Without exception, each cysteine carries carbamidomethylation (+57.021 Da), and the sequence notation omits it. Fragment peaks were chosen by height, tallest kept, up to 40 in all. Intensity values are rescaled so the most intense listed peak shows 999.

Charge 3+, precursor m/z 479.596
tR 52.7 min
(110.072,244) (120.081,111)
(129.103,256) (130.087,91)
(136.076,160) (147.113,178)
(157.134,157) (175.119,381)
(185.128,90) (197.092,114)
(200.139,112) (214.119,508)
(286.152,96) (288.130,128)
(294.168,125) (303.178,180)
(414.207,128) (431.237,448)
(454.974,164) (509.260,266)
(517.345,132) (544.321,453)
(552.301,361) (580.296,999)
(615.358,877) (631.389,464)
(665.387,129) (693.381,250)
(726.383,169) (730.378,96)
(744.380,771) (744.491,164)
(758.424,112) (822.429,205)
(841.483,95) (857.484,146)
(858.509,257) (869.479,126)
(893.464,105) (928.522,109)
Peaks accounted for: 175.119 -> y1+; 303.178 -> y2+; 431.237 -> y3+; 544.321 -> y4+; 615.358 -> y5+; 857.484 -> y7+; 928.522 -> y8+; 294.168 -> b2+; 509.260 -> b4+; 580.296 -> b5+; 693.381 -> b6+; 822.429 -> b7+; 893.464 -> b8+; 286.152 -> y2-NH3+; 414.207 -> y3-NH3+; 552.301 -> a5+; 665.387 -> a6+; 157.134 -> AL-CO internal; 185.128 -> AL internal; 110.072 -> imm(H)
ID: RHSQALEALQQR
Chance of being right: 0.99
PTMs: none
Formula: C59H101N23O19
Observed mass: 1435.766 Da
Order not fixed by the main ion series: R1-H2, S3-Q4

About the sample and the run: Sample source (organism): Homo sapiens. Conditions of this sample: strain: HEK293T; material: cells; method: Q Exactive, data-dependent MS/MS. Protease used: trypsin. Precursor fragmentation: HCD.